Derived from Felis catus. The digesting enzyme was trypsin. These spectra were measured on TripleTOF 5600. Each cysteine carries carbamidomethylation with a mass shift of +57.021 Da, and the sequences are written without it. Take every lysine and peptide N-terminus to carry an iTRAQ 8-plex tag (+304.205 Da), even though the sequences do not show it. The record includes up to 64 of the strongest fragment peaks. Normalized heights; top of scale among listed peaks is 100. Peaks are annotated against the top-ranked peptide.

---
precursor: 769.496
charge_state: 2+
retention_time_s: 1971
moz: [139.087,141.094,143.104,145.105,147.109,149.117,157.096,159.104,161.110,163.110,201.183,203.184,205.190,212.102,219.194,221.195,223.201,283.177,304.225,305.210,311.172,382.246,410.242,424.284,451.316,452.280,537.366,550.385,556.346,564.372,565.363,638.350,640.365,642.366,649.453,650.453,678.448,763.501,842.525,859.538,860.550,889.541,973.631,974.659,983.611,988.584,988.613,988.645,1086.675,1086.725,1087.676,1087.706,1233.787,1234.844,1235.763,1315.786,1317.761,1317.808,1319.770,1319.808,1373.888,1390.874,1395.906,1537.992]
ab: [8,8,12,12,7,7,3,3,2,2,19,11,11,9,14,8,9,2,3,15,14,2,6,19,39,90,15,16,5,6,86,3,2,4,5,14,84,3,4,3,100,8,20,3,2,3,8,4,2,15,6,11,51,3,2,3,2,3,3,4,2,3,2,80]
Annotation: {"451.316": "y1 +K", "550.385": "y2 +V", "649.453": "y3 +V", "763.501": "y4 +N", "382.246": "y4 2+", "860.550": "y5 +P", "973.631": "y6 +I", "1086.725": "y7 +I", "452.280": "b1 +F", "565.363": "b2 +I", "678.448": "b3 +I", "889.541": "b5 +PN", "988.613": "b6 +V", "1087.676": "b7 +V", "424.284": "a1", "537.366": "a2", "650.453": "a3", "1537.992": "prec", "212.102": "int(PN)", "311.172": "int(PNV)", "410.242": "int(PNVV)", "305.210": "intact tag"}
ID: FIIPNVVK
Probability: 99%
Other possibilities: n/a
Calculated monoisotopic mass: 1536.9853 Da
Explained intensity: 71%
Organism: Felis catus
Observed mass: 1536.977 Da
Residues whose order the peaks leave open: none